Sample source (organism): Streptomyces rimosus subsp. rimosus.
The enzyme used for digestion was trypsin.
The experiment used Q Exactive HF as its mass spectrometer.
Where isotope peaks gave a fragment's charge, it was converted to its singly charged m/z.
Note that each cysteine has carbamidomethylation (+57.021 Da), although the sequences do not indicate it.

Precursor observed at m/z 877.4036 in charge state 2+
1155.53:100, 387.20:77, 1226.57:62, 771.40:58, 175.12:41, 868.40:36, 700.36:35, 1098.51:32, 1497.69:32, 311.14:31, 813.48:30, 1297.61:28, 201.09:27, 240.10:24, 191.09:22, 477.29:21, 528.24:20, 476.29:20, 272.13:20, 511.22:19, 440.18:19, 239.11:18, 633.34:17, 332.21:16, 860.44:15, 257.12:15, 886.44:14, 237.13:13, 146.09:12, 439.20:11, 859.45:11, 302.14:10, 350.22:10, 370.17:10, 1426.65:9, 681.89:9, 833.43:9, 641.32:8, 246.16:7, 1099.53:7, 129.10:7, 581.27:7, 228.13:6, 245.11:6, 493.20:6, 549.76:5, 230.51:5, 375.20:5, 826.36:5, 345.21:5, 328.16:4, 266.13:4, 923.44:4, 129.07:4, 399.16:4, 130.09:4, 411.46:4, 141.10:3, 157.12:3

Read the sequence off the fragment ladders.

In neutral form, the 2+ precursor at m/z 877.4036 has a mass of 1752.793 Da.

y ladder as read from the C-terminus, with water plus a proton (19.018) as the base:
y1 175.12: +156.10 = R
y2 246.16: +71.04 = A
y3 375.20: +129.04 = E
y(n) 700.36: +325.16 = a gap, left open
y(n) 771.40: +71.04 = A
y(n) 886.44: +115.04 = D
y(n) 1098.51: +212.07 = a mass that would fit D + P
y(n) 1155.53: +57.02 = G
y(n) 1226.57: +71.04 = A
y(n) 1297.61: +71.04 = A
y(n) 1426.65: +129.04 = E
y(n) 1497.69: +71.04 = A
The whole peptide (MH+) lies 256.11 above the last y ion, matching a gap consistent with Q + Q

For the b series, read from the N-terminus and start from a proton (1.007):
b2 257.12: +256.11 = a gap consistent with Q + Q
b3 328.16: +71.04 = A
b5 528.24: +200.08 = a mass that would fit A + E

Combined: <gap 256.11>AEAAG<gap 212.07>DA<gap 325.16>EAR. These steps give only the mass of each gap.

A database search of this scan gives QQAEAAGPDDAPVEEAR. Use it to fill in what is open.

QQ weighs 256.117, for the gap of 256.11.
PD weighs 212.080, for the gap of 212.07.
PVE weighs 325.164, for the gap of 325.16.
The peptide's calculated mass is 1752.791 Da.

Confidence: 99%
Assigned peaks:
- y11, 1155.53
- y12, 1226.57
- y7, 771.40
- y1, 175.12
- precursor-H2O²⁺, 868.40
- y6, 700.36
- y10, 1098.51
- y15, 1497.69
- b3-NH3, 311.14
- y13, 1297.61
- int. AE, 201.09
- b2-NH3, 240.10
- b5, 528.24
- int. AEA, 272.13
- b5-NH3, 511.22
- b4-NH3, 440.18
- b2-H2O, 239.11
- b2, 257.12
- y8, 886.44
- b4-H2O, 439.20
- y14, 1426.65
- y2, 246.16
- b6-H2O, 581.27
- y10²⁺, 549.76
- y3, 375.20
- b3, 328.16
- int. AG, 129.07
- int. PDDA, 399.16